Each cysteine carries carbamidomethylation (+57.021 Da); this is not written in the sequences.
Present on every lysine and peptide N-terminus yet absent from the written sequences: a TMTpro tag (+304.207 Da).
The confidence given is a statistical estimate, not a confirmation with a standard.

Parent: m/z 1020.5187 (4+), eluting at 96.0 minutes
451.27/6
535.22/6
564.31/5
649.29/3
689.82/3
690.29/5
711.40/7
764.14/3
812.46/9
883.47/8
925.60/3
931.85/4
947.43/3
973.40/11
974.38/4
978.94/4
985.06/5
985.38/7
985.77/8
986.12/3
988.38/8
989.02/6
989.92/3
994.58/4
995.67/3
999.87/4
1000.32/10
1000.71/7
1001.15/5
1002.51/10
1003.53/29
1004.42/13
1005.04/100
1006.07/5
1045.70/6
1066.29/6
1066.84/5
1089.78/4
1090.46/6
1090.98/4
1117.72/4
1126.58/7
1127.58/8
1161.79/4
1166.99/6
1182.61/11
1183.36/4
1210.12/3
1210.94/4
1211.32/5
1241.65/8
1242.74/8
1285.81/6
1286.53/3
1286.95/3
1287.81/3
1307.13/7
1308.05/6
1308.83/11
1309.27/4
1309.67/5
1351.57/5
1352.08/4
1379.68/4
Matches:
* DDNPNLPPLVRPEVDVM[Oxidation]CTAFHDNEATFLK (0.98)
Error: +0.8 ppm
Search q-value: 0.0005
Observed mass: 4078.046 Da
Order taken from the database: D1-D2, P4-L6, P7-V10, R11-H22, N24-E25
Fragment matches:
451.27  y1
535.22  b2
564.31  y2
649.29  b3
711.40  y3
812.46  y4
883.47  y5
973.40  b6
974.38  b6+i
994.58  y6-H2O
1126.58  y7
1182.61  b18-H2O²⁺ or y28³⁺
1241.65  y8
1379.68  b10

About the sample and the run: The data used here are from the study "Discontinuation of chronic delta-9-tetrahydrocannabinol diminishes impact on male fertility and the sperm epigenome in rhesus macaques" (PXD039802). The sample material stems from Macaca mulatta. Enzyme: trypsin. Spectrometer: Orbitrap Fusion. Fragments were measured at unit resolution, so match them within 0.5 m/z.